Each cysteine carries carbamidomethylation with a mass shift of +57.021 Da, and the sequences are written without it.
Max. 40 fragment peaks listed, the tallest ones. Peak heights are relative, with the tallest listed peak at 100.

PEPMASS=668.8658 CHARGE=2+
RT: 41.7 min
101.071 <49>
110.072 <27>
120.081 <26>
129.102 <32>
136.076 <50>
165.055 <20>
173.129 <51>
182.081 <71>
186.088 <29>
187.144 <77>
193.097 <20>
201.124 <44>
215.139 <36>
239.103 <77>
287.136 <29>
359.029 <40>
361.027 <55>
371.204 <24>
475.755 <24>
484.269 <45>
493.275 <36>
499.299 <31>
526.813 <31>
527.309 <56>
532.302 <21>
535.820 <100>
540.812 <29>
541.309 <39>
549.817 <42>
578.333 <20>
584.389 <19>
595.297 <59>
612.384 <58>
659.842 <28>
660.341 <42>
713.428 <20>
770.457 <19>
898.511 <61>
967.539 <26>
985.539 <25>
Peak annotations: imm. Q (101.071), imm. Y (136.076), int. SL-CO (173.129), y1 (182.081), int. GQ (186.088), int. IT-CO (187.144), int. SL (201.124), int. IT (215.139), y2 (239.103), int. TGQ (287.136), b3 (371.204), b9-H2O^2 (484.269), b9^2 (493.275), b4 (499.299), b10-H2O^2 (540.812), b10-NH3^2 (541.309), b10^2 (549.817), b11^2 (578.333), a5 (584.389), b5 (612.384), b6 (713.428), b7 (770.457), b8 (898.511), b9-H2O (967.539), b9 (985.539)
Proposed peptides:
1. VRDKITGQSLGY [99%]
Formula: C58H97N17O19
Precursor error: +1.8 ppm
Bond coverage: 9 of 11
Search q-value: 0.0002

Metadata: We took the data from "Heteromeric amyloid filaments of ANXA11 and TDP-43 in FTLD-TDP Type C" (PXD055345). The sample under study is from Homo sapiens. The sample: material: prefrontal cortex, sarkosyl-insoluble filament extract; clinical group: FTLD-TDP type C; extract: sarkosyl-insoluble, chymotrypsin digest; fraction: 4. Proteolysis was carried out with chymotrypsin. MS/MS on Q Exactive Plus, fragmentation by HCD.